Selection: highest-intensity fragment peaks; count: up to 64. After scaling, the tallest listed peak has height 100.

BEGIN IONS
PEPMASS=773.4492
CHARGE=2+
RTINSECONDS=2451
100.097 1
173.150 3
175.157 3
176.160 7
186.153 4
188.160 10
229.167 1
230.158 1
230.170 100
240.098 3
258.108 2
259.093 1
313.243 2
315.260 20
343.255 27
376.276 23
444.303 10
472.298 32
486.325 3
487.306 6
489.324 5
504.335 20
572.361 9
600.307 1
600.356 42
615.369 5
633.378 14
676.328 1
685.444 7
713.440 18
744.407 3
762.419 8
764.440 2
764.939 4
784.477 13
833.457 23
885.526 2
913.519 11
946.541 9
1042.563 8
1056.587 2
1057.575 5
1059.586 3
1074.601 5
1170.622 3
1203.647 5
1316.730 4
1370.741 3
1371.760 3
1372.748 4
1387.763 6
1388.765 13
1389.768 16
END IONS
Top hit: [TMT6plex]-LEQIAEEQK[TMT6plex] 99%
Modifications: a TMT 6/10/11-plex tag on the N-terminus and a TMT 6/10/11-plex tag on K9 | Theoretical neutral mass: 1544.8816 Da | Precursor mass error: +1.5 ppm | Bonds covered: 8 of 8 | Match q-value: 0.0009 | Source protein: RNA-binding protein Raly (Raly, Q64012) | Protein positions: 208-216 | Protein's organism: Mus musculus | Measured neutral mass: 1544.884 Da | Residues the ladder does not order: none
Assigned peaks: tag ion (230.170), internal EQ-H2O (240.098), internal EQ (258.108), internal EE (259.093), a1 (315.260), b1 (343.255), y1 (376.276), a2 (444.303), b2 (472.298), y2-H2O (486.325), y2-NH3 (487.306), y2 (504.335), a3 (572.361), b3 (600.356), y3-H2O (615.369), y3 (633.378), a4 (685.444), b4 (713.440), y4-H2O (744.407), y4 (762.419), parent-H2O 2+ (764.440), parent-NH3 2+ (764.939), b5 (784.477), y5 (833.457), a6 (885.526), b6 (913.519), y6 (946.541), b7 (1042.563), y7-H2O (1056.587), y7-NH3 (1057.575), y7 (1074.601), b8 (1170.622), y8 (1203.647)

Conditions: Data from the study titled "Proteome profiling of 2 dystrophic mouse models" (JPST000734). The sample derives from Mus musculus. Recorded for this sample: strain: C57BL/6 background; material: tibialis anterior muscle; health: mixed: healthy and Duchenne muscular dystrophy models; time: 16 weeks of age; multiplexed genotypes: wild type, mdx, mdx52 (3 mice each); fraction: IEF fraction 33. The protease here was trypsin. The instrument in this experiment was Q Exactive; ions were fragmented by HCD.